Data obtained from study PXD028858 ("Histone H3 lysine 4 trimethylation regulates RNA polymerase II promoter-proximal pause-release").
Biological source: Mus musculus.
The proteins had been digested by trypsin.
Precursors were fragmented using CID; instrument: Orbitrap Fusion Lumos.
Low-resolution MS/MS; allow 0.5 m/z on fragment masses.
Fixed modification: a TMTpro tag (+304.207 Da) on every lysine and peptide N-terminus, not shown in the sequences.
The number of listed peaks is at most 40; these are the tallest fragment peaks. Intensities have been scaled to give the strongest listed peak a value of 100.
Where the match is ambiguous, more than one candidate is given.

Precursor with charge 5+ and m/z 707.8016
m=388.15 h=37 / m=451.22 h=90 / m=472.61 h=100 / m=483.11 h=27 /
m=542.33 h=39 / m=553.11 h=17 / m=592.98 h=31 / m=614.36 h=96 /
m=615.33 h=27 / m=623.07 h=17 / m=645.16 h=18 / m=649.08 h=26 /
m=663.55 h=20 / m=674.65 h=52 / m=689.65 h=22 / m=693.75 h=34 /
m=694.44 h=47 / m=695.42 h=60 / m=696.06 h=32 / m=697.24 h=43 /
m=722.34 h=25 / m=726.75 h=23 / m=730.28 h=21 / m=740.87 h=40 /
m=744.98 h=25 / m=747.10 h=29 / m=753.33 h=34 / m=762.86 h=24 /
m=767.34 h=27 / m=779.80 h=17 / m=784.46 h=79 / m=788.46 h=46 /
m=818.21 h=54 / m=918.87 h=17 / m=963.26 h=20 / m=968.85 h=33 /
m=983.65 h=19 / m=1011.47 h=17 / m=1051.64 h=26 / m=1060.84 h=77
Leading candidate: unknown